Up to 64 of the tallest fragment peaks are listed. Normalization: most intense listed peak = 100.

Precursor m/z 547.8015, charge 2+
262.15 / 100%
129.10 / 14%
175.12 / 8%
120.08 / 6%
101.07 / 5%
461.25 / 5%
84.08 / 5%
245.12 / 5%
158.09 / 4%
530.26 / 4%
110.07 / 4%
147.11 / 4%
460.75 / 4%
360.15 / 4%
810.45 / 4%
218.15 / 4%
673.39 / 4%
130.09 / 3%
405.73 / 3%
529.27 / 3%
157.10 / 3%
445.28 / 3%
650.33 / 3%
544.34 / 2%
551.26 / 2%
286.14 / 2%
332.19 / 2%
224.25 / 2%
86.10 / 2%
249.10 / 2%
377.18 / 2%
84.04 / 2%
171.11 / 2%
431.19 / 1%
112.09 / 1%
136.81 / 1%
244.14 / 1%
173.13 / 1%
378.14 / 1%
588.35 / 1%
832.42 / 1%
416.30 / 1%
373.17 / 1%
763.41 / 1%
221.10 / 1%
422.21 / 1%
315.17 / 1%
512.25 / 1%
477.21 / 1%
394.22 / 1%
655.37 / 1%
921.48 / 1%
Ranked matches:
#1 GVQHEVLNAK (prob. 99%)
PTMs: none
Molecular formula: C47H79N15O15
Theoretical neutral mass: 1093.5880 Da
Matched intensity: 34%
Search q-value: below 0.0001
Measured neutral mass: 1093.588 Da
Matched peaks: 129.10 = a(2), 101.07 = Imm-Q, 461.25 = y(8)-NH3(2+), 84.08 = Imm-K-NH3, 110.07 = Imm-H, 147.11 = y(1), 460.75 = y(8)-H2O(2+), 810.45 = y(7), 218.15 = y(2), 673.39 = y(6), 130.09 = y(1)-NH3, 405.73 = y(7)(2+), 157.10 = b(2), 445.28 = y(4), 650.33 = b(6), 544.34 = y(5), 551.26 = b(5), 332.19 = y(3), 86.10 = Imm-L/I, 84.04 = Imm-E-H2O, 763.41 = b(7), 422.21 = b(4), 315.17 = y(3)-NH3, 394.22 = a(4), 921.48 = y(8)-NH3

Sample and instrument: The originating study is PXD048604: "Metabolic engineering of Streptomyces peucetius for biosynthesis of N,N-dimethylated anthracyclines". Organism: Streptomyces peucetius subsp. caesius. The industrial Streptomyces peucetius strain G001 was engineered with aclarubicin and rhodomycin pathway genes and a dnrS deletion to produce N,N-dimethylated anthracyclines. Label-free quantitative proteomics of the engineered strain MAG304, grown in E1 medium and harvested after 2, 3 or 4 days, was used to check whether the P450 DoxA is abundant enough. The digesting enzyme was trypsin. The spectra come from Q Exactive HF, and fragmentation was by HCD.